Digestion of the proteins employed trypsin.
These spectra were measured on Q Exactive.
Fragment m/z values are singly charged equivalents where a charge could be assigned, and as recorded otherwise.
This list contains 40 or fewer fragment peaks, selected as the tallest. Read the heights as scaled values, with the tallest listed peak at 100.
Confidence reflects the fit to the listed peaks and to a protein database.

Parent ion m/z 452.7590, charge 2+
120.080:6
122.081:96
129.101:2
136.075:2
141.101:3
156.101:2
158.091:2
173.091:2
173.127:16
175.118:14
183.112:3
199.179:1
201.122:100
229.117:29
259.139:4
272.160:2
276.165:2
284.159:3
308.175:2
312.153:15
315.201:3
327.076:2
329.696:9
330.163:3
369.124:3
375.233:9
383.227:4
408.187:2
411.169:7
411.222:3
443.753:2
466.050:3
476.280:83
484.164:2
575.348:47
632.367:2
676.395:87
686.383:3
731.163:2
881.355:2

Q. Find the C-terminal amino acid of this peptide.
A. R = arginine.

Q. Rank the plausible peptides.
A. DLTVTVTR
How sure: 0.99

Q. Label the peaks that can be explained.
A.
ion	m/z
y1	175.118
y2	276.165
y3	375.233
y4	476.280
y5	575.348
y6	676.395
b2	229.117
b3	330.163
y1-NH3	158.091
y2-NH3	259.139
y6-H2O++	329.696
b3-H2O	312.153
b4-H2O	411.222
a2	201.122
prec-H2O++	443.753

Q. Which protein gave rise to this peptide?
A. Protein REDUCED CHLOROPLAST COVERAGE 1 (REC1, F4HS99), residues 394 to 401; it is shared, with other genes numbering 4.

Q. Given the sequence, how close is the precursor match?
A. Computed m/z 452.7585, giving +1.0 ppm error.

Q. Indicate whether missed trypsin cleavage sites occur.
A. No missed cleavages.